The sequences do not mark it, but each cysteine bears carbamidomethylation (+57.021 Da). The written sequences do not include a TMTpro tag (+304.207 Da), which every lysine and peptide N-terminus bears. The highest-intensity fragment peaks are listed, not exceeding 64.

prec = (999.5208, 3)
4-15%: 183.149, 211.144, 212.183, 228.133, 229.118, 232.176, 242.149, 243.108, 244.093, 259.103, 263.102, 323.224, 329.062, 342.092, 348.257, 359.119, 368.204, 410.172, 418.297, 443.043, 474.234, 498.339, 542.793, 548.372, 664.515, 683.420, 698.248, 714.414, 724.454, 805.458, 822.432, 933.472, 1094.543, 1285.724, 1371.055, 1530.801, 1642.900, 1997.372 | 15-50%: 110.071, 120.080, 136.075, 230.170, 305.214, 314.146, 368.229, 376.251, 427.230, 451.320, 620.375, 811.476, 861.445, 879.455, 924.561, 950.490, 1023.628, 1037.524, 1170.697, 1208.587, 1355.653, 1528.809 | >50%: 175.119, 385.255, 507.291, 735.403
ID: AMIDSGASGNFIDQDFVIQNAIPLR - near certain, 99%
Modified residues: only the fixed ones
Formula: C126[13C]7H211N33[15N]2O41S
Monoisotopic mass: 2995.5398 Da
Matched intensity: 75%
Backbone bonds with an ion: 21 of 24
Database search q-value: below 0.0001
Matched peaks: 120.080 -> imm. F, 175.119 -> y1, 183.149 -> int IP-CO, 211.144 -> int IP, 229.118 -> int ID, 242.149 -> int IQ, 243.108 -> int QN, 244.093 -> int DQ, 259.103 -> int SGN, 263.102 -> int DF, 305.214 -> intact tag, 314.146 -> int QNA, 348.257 -> a1, 359.119 -> int DQD, 368.229 -> y3-NH3, 376.251 -> b1, 385.255 -> y3, 427.230 -> int IQNA, 498.339 -> y4, 507.291 -> b2, 620.375 -> b3, 683.420 -> y6, 735.403 -> b4, 811.476 -> y7, 822.432 -> b5, 861.445 -> b6-H2O, 879.455 -> b6, 924.561 -> y8, 950.490 -> b7, 1023.628 -> y9, 1037.524 -> b8, 1094.543 -> b9, 1170.697 -> y10, 1208.587 -> b10, 1285.724 -> y11, 1355.653 -> b11, 1528.809 -> y13

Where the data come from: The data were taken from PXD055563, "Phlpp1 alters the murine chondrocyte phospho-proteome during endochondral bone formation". The origin of the sample is Mus musculus. Sample details: material: chondrocytes; extract: total protein (unenriched); fraction: 05. The peptides result from digestion with trypsin. Recorded on Orbitrap Fusion Lumos.